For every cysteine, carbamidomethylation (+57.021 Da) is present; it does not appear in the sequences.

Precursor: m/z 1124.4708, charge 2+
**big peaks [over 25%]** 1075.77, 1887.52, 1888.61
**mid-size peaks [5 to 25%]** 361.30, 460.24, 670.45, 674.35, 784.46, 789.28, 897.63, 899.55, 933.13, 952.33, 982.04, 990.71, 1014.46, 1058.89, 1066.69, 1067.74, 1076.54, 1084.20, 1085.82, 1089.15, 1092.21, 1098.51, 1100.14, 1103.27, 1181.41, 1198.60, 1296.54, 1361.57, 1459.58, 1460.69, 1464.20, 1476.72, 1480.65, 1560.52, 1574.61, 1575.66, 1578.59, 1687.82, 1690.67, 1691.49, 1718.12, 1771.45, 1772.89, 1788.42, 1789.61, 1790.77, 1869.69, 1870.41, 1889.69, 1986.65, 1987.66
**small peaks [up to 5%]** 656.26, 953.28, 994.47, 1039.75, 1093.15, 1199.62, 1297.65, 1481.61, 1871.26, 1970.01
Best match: AVDAGM(+15.99)LDYDS(+79.97)DDNPIVVDK
P(correct): 0.99
Mass error: -0.9 ppm; Share of listed intensity explained: 77%; Observed mass: 2246.927 Da
Peak labels: 1075.77 parent-H3PO4++, 1887.52 b17, 1888.61 b17 isotope, 1574.61 y13, 1789.61 b17-H3PO4, 1986.65 b18, 460.24 y4, 361.30 y3, 1459.58 y12, 1790.77 b17-H3PO4 isotope, 670.45 y6, 784.46 y7, 1460.69 y12 isotope, 789.28 b8, 1296.54 y11, 1578.59 b14, 1687.82 y14, 1771.45 b16-NH3, 990.71 y18-H3PO4++, 982.04 y17++, 1198.60 y11-H3PO4, 1788.42 b16, 1690.67 b16-H3PO4, 1361.57 y12-H3PO4, 1691.49 b16-H3PO4 isotope, 933.13 y17-H3PO4++, 1987.66 b18 isotope, 1480.65 b14-H3PO4, 1181.41 y10, 1476.72 y13-H3PO4, 1575.66 y13 isotope, 897.63 y16-H3PO4++, 1089.15 y19++, 1014.46 y9, 899.55 y8, 674.35 b7, 952.33 b9, 1560.52 b14-H2O, 1869.69 b17-H2O, 1297.65 y11 isotope, 1199.62 y11-H3PO4 isotope, 656.26 b7-H2O, 1481.61 b14-H3PO4 isotope

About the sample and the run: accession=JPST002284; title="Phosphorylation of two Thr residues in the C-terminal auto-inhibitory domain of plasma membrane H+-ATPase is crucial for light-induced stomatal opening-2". The sample under study is from Arabidopsis thaliana. Experimental condition: material: guard cell protoplasts; extract: phosphopeptide enrichment (HAMMOC titania). Proteins were cut into peptides with trypsin. Instrument = LTQ Orbitrap. Fragment tolerance: 0.5 m/z.